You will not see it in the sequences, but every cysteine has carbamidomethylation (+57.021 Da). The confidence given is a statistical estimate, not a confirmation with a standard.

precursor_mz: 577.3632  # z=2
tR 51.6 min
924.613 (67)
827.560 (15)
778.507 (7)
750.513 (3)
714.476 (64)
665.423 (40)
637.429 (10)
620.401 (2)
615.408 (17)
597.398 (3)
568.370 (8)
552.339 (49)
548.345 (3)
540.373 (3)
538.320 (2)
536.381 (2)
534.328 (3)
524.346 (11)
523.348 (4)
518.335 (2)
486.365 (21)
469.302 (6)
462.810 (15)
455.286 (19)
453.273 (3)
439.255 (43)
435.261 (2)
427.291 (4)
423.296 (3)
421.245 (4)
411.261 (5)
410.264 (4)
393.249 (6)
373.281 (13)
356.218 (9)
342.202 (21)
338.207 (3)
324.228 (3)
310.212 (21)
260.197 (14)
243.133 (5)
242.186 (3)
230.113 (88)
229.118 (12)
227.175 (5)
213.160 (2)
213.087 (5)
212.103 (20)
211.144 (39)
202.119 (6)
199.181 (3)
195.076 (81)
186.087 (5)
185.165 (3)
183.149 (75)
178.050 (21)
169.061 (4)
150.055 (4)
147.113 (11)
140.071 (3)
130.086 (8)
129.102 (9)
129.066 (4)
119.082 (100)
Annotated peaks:
129.102	y1-H2O
130.086	y1-NH3
147.113	y1
202.119	a2
212.103	b2-H2O
213.087	b2-NH3
230.113	b2
242.186	y2-H2O
260.197	y2
310.212	PIV internal
338.207	EIL-H2O internal
342.202	IVE internal
356.218	EIL internal
373.281	y3
439.255	PIVE internal
455.286	IVEI internal
462.810	y8^2
469.302	EILL internal
486.365	y4
552.339	PIVEI internal
597.398	y5-H2O
615.408	y5
665.423	PIVEIL internal
714.476	y6
827.560	y7
924.613	y8
Possible peptides:
1. TQPIVEILLK: 99%
Elemental formula: C54H96N12O15
Calculated monoisotopic mass: 1152.7118 Da
Backbone bonds with an ion: 8 of 9
From protein: Calcium-binding protein 39-like (CAB39L, Q9H9S4)
Position in protein: 287-296
Protein's organism: Homo sapiens
Neutral mass: 1152.712 Da

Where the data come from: Species: Homo sapiens. The enzyme used for digestion was trypsin. The spectra were recorded with HCD fragmentation.